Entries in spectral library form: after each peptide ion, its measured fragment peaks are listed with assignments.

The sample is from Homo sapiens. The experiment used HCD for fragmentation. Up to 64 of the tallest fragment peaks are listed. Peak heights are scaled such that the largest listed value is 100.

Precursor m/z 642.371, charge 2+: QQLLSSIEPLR
120.0813|6
128.0823|5
129.0663|7
129.1027|5
136.0762|8
146.0927|8
147.1133|3
175.1193|12 y1
199.1807|4 internal-LL-CO
201.1242|4 internal-LS
211.1200|8
211.1449|2 internal-PL
212.1036|8
223.0717|2
227.1757|2 internal-LL
239.1144|25 b2-H2O
240.0981|30 b2-NH3
249.1605|4
256.0027|4
257.1249|17 b2
270.1452|2
272.1727|4
274.0143|5
284.0097|14
297.0300|6
315.0409|36
325.1878|18
352.1988|16 b3-H2O
353.1823|51 b3-NH3
368.2300|10 y3-NH3
370.2092|10 b3
385.2565|35 y3
438.2733|4
453.9797|2
465.2841|8 b4-H2O
466.2683|9 b4-NH3
471.9896|15
479.9698|3
496.2885|3 y4-H2O
496.9924|10
507.9724|6
514.3002|17 y4
520.9963|4
535.2914|2
539.0049|4
548.3212|2
552.3159|2 b5-H2O
553.3004|4 b5-NH3
624.3620|3
624.8542|10
627.3838|14 y5
633.3662|74 parent-H2O++
714.4158|35 y6
765.4287|3
783.4415|4 y7-H2O
784.4331|2
801.4478|100 y7
881.4745|6 b8-H2O
896.5276|2 y8-H2O
914.5331|47 y8
1027.6179|47 y9
1070.5531|2
1071.5425|2
1155.6794|2 y10
Confidence in the match: 0.99